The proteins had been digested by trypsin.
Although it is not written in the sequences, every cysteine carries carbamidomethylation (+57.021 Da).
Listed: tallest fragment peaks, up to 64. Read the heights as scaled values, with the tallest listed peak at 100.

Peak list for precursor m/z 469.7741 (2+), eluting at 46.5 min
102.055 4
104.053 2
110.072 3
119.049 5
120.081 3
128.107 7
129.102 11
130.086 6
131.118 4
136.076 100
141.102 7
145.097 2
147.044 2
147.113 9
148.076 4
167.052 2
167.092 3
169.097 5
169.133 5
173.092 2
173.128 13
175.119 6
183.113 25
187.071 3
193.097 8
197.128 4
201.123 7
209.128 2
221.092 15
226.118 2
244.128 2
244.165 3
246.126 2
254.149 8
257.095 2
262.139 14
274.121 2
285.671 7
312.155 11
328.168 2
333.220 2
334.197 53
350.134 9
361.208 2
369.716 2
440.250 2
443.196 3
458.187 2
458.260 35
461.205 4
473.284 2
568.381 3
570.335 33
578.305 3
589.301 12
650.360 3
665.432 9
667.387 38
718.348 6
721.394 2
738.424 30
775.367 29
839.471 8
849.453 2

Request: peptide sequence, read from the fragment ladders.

Precursor m/z 469.7741, charge 2+, neutral mass 937.534 Da.

Here is the y series, read from the C-terminus and starting from water plus a proton (19.018):
y1 175.119: +156.101 = R
y? 473.284: +298.165 = an open gap
y? 570.335: +97.051 = P
y? 667.387: +97.052 = P
y? 738.424: +71.037 = A
y? 839.471: +101.047 = T
Subtract the last y ion from the whole peptide (MH+): 99.07 = V

The steps fix VTAPP<gap 298.165>R, where a mass stands for residues that they leave open.

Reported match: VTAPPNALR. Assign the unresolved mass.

The gap of 298.165 is NAL, calculated 298.164.
Peptide mass: 937.535 Da (calculated).

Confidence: almost certain, 99%
Annotated peaks:
175.119 → y1
473.284 → y4
570.335 → y5
285.671 → y5 2+
667.387 → y6
334.197 → y6 2+
738.424 → y7
369.716 → y7 2+
839.471 → y8
201.123 → b2
650.360 → y6-NH3
721.394 → y7-NH3
183.113 → b2-H2O
254.149 → b3-H2O
173.128 → a2
244.165 → a3
Looks chimeric with: YGEMPVDK (2+, m/z 469.72): y1 147.113, b2 221.092, y2 262.139, b3 350.134, y3 361.208, y4 458.260, y5 589.301, y6 718.348, y7 775.367